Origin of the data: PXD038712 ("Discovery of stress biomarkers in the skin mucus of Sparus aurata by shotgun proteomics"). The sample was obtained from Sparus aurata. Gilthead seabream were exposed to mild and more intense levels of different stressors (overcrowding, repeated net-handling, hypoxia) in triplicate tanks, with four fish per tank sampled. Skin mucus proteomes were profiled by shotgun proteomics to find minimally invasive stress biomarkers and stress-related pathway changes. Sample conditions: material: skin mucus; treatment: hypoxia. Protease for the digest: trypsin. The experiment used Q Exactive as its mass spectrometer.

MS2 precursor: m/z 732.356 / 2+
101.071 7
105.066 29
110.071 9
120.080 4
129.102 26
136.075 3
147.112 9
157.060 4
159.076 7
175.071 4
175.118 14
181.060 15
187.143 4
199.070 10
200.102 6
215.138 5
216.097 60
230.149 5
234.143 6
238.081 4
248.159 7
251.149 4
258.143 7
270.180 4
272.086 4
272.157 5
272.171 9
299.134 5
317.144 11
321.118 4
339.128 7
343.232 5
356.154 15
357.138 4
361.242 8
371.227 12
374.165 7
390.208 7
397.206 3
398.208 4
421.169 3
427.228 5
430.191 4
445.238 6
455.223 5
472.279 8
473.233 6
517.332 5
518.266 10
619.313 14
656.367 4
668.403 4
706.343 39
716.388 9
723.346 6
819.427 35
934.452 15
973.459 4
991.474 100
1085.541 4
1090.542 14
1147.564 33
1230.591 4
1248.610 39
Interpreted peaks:
y1 +R 175.12
y3 +NT 390.21
y4 +Q 518.27
y5 +T 619.31
y6 +S 706.34
y7 +L 819.43
y8 +D 934.45
y9 +G 991.47
y10 +V 1090.54
y11 +G 1147.56
y12 +T 1248.61
b2 +SQ 216.10
b3 +T 317.14
b4 +G 374.17
b5 +V 473.23
y9-18 973.46
y12-18 1230.59
b2-17 199.07
b3-18 299.13
b4-18 356.15
b4-17 357.14
b5-18 455.22
a5 445.24
prec-18^2 723.35
int TG 159.08
int TGV 258.14
immonium Q 101.07
Best hit: SQTGVGDLSTQNTR (99%)
Share of listed intensity explained: 65%
Protein: Exocyst complex component Sec8 (EXOC4, A0A671Z1S1)
Protein's organism: Sparus aurata
Observed mass: 1462.697 Da
Order not fixed by the main ion series: S1-Q2, N12-T13